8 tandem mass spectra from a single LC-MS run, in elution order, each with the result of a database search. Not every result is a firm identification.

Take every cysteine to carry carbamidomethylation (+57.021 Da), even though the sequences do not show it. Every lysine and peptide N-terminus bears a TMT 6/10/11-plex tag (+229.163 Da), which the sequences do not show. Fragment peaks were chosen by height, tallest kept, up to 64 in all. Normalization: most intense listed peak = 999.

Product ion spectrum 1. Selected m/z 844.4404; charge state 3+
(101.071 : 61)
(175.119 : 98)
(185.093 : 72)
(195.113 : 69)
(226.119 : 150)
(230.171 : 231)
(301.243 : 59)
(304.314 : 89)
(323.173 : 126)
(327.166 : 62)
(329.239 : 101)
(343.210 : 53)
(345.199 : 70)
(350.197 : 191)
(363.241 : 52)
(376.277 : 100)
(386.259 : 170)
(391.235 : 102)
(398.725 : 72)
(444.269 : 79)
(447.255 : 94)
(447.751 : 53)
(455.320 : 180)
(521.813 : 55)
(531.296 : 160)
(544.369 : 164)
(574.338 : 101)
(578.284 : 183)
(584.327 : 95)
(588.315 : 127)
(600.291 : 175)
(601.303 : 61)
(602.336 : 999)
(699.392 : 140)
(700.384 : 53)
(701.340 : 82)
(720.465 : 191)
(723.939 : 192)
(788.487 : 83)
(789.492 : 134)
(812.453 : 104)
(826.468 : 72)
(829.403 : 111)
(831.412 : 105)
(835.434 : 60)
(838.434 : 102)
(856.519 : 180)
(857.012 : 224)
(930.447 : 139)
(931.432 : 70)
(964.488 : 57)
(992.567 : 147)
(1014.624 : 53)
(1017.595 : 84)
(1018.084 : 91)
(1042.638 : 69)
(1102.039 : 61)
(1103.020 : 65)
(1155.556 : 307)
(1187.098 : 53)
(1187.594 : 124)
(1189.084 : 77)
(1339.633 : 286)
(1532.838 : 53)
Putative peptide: VTGGQTTQVETSSESPFPAK with a sodium ion in place of a proton (+21.982 Da) (unlocalised) (prob. 40%)
Fragment assignments:
376.277 y1
544.369 y3
788.487 y5
1102.039 y19²⁺
329.239 b1
301.243 a1
838.434 p-H2O³⁺
101.071 immonium Q
230.171 tag ion

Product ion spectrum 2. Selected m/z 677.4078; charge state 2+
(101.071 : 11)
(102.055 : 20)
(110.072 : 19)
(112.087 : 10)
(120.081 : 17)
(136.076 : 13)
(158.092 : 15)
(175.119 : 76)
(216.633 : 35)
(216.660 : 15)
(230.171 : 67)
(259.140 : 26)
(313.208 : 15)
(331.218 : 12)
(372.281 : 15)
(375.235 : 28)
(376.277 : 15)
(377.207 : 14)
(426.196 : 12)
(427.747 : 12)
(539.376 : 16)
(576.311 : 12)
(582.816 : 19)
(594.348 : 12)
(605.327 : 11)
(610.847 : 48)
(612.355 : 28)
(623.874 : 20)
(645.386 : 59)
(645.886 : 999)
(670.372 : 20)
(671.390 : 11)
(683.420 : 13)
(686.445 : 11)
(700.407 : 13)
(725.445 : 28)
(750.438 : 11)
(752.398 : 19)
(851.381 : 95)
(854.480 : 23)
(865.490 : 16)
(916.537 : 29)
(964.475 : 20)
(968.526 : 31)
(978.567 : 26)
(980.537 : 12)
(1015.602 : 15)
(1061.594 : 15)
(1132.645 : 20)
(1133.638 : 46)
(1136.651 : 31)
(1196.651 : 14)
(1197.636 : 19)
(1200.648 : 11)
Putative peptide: VNLN(deam)QIPLGR (prob. 10%); or RSALTQHRR (prob. 5%); or VN(deam)LNQIPLGR (prob. 5%)
Fragment assignments for the first candidate:
175.119 y1
683.420 y6
671.390 b4
158.092 y1-NH3
101.071 immonium Q
112.087 immonium R-NH3
230.171 tag ion

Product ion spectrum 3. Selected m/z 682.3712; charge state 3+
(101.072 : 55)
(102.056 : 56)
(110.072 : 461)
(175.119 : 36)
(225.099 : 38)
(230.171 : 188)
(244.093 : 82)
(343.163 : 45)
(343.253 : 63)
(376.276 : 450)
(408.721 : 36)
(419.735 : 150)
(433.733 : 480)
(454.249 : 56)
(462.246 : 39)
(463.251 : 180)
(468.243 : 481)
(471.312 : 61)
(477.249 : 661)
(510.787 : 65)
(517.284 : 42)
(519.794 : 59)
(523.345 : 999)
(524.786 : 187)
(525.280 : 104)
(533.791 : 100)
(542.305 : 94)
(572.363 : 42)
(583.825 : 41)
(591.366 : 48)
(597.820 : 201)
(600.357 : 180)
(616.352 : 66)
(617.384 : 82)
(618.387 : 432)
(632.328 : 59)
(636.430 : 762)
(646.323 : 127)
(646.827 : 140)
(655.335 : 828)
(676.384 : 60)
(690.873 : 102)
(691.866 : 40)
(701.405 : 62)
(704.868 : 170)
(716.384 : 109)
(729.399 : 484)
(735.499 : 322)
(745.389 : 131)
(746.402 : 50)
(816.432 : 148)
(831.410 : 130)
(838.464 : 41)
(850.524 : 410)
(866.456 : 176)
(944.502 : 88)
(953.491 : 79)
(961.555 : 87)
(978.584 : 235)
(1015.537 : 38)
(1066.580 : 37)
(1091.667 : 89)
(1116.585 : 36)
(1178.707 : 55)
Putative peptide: TDAVEALTALN(deam)HYQIR (prob. 85%)
Elemental formula: C87[13C]4H146N23[15N]O29 | Error: +6.1 ppm
Fragment assignments:
175.119 y1
716.384 y5
831.410 y6
944.502 y7
1015.537 y8
1116.585 y9
517.284 b3
616.352 b4
745.389 b5
816.432 b6
101.072 immonium Q
102.056 immonium E
110.072 immonium H
230.171 tag ion

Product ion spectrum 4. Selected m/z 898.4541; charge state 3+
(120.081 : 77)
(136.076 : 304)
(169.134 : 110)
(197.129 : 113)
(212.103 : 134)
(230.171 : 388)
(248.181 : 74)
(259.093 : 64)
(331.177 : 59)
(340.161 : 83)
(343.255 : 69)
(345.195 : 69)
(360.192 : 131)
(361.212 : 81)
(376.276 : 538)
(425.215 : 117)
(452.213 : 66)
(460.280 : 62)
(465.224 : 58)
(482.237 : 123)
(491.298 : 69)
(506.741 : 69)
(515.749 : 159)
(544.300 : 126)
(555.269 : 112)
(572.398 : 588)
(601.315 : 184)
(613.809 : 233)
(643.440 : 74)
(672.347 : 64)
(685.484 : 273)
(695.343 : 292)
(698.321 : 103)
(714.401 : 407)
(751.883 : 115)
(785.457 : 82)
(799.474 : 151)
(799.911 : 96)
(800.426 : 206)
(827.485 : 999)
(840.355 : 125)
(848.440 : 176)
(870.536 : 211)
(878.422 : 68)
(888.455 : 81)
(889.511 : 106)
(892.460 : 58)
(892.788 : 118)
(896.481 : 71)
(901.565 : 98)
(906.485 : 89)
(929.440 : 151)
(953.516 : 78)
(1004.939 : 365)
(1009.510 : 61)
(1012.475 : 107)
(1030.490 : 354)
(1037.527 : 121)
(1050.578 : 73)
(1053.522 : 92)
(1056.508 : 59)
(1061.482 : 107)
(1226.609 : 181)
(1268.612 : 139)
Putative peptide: MVQQCCTYVEEITDLPVK + a sodium ion in place of a proton (+21.982 Da) (site open) (prob. 40%)
Fragment assignments:
376.276 y1
572.398 y3
685.484 y4
901.565 y6
1053.522 y15²⁺
361.212 b1
460.280 b2
892.460 p-H2O³⁺
892.788 p-NH3³⁺
136.076 immonium Y
230.171 tag ion

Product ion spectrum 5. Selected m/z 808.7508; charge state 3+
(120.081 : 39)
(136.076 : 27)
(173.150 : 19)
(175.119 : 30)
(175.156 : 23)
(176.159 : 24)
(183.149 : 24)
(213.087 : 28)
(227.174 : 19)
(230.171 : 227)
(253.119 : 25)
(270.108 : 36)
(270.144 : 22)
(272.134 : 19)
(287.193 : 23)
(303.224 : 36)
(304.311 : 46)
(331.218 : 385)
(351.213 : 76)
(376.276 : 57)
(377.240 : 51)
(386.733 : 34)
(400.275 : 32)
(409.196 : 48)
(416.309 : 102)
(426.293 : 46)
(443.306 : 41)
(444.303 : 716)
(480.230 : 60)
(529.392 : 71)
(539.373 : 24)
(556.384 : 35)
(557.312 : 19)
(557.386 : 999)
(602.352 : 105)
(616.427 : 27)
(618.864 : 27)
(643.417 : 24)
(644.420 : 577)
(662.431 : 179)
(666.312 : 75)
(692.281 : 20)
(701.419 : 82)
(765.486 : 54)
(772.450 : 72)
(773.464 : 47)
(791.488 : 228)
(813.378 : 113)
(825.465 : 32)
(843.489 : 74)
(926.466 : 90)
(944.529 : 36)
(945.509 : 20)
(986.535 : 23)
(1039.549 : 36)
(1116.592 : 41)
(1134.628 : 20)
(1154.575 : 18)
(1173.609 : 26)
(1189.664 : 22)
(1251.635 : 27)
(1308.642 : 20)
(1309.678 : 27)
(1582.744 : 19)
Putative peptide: FPQVAATGDGPDIIFWAHD(-h2o)R (prob. 90%)
Elemental formula: C110[13C]4H163N28[15N]O30 | Error: +3.3 ppm | From protein: Maltose/maltodextrin-binding periplasmic protein (malE, P0AEX9)
Fragment assignments:
175.119 y1
272.134 y2
409.196 y3
480.230 y4
666.312 y5
813.378 y6
926.466 y7
1039.549 y8
1154.575 y9
1251.635 y10
1308.642 y11
377.240 b1
602.352 b3
701.419 b4
772.450 b5
843.489 b6
944.529 b7
1116.592 b9
1173.609 b10
120.081 immonium F
230.171 tag ion

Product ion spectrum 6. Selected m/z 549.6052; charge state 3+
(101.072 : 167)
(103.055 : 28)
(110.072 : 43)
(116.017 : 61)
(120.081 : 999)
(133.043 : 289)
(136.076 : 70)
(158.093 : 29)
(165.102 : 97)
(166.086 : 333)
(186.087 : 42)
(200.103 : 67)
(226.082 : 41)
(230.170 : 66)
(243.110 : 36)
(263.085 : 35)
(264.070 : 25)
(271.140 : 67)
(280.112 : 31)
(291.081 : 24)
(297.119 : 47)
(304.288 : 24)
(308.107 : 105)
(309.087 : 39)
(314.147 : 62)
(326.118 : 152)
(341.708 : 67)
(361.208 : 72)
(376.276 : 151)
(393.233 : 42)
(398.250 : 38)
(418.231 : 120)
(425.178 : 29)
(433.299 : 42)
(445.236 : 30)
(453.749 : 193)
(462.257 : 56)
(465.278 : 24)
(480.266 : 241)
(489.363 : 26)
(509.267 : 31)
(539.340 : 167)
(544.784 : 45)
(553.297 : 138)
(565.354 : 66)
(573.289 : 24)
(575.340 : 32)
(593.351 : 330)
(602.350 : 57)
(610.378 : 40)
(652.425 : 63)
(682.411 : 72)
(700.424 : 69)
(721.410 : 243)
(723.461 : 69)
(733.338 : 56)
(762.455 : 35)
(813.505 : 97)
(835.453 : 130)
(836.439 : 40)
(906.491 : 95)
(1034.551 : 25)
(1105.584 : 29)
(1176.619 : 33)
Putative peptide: no reliable match

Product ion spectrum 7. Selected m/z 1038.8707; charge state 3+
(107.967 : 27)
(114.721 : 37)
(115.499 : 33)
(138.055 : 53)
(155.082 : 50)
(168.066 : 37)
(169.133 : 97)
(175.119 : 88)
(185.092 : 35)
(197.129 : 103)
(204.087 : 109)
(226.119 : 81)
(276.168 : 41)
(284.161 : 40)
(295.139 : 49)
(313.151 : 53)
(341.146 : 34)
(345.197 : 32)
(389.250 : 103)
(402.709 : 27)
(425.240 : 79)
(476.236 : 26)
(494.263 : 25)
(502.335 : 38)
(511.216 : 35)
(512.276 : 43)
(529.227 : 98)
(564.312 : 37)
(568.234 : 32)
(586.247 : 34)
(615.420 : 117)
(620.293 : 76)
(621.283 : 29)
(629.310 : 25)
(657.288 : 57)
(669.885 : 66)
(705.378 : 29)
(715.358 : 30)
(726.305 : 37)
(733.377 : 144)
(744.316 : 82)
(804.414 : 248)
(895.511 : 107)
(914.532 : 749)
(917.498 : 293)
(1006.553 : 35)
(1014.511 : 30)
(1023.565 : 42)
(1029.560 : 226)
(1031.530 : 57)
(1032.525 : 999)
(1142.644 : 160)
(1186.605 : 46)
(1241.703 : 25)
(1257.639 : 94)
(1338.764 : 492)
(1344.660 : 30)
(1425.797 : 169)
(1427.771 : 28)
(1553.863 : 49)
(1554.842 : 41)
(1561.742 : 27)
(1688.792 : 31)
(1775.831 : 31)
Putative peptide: DMGSIALDPGASTDGASPVLDPSDLILTR with an M+1 precursor (prob. 99%)
Elemental formula: C130[13C]4H222N33[15N]O48S | From protein: GPN-loop GTPase (Gpn1, A0A8I6ATM7)
Fragment assignments:
175.119 y1
276.168 y2
389.250 y3
502.335 y4
615.420 y5
914.532 y8
1029.560 y9
1142.644 y10
1241.703 y11
1338.764 y12
669.885 y12²⁺
1425.797 y13
1553.863 y15
345.197 b1
476.236 b2
620.293 b4
733.377 b5
804.414 b6
917.498 b7
1032.525 b8
1186.605 b10
1257.639 b11
1344.660 b12
1688.792 b16
1775.831 b17
715.358 b5-H2O
1014.511 b8-H2O
705.378 a5
155.082 int PG
169.133 int PV-CO
185.092 int SP
197.129 int PV
226.119 int PGA
284.161 int SPV
313.151 int PGAS
341.146 int DPGA
425.240 int PVLD
529.227 int PGASTD

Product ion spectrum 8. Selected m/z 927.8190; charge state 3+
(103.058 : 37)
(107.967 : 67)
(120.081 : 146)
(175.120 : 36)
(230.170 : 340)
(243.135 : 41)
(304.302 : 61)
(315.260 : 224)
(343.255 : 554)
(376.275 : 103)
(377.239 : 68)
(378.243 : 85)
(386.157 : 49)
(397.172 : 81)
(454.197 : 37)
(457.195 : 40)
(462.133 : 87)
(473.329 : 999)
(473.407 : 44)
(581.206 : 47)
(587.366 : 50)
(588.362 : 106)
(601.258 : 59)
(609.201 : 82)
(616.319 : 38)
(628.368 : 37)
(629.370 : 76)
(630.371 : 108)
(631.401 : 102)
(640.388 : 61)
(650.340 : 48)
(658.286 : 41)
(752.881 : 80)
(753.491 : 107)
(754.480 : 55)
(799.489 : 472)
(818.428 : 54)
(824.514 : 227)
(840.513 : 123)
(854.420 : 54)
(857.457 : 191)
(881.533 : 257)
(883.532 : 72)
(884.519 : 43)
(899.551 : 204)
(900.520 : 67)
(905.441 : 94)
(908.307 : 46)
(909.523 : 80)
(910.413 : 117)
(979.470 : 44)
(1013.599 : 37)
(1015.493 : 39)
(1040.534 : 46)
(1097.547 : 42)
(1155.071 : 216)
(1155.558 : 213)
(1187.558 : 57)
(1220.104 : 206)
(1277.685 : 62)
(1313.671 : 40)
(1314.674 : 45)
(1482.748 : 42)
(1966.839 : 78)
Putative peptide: unknown

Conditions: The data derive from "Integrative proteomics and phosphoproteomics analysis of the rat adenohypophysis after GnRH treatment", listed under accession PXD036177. Material from Rattus norvegicus was analysed. Conditions of this sample: material: adenohypophysis; multiplexed conditions: negative control and GnRH (gonadorelin) treated. Protein cleavage by trypsin. The spectra come from Q Exactive HF, and fragmentation was by HCD.